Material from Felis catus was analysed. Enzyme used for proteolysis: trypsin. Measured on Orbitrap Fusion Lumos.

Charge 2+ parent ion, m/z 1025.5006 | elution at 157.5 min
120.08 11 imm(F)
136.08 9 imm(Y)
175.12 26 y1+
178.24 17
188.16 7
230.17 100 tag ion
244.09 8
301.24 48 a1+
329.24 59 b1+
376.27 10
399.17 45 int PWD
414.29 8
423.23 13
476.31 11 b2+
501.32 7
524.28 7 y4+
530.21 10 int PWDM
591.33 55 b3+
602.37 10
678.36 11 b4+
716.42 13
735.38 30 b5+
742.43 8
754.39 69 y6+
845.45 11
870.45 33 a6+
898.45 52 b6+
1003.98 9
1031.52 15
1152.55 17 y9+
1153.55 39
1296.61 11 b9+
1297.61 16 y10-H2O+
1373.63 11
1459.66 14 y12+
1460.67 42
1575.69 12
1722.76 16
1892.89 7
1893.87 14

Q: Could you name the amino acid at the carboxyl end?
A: R = arginine.

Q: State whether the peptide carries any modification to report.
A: Yes. Reportable: a TMT 6/10/11-plex tag on the N-terminus.

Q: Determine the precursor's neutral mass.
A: In daltons, 2048.987, from (m/z − 1.00728) × 2.

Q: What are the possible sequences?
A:
1) [TMT6plex]-VFDSGYPWDMVFTTR (secure, 99%)

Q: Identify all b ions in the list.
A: b1, b2, b3, b4, b5, b6 and b9.

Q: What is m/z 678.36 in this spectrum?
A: m/z 678.36: b4+, the first 4 residues (VFDS), charge 1+.

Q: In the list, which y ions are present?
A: y1, y4, y6, y9 and y12.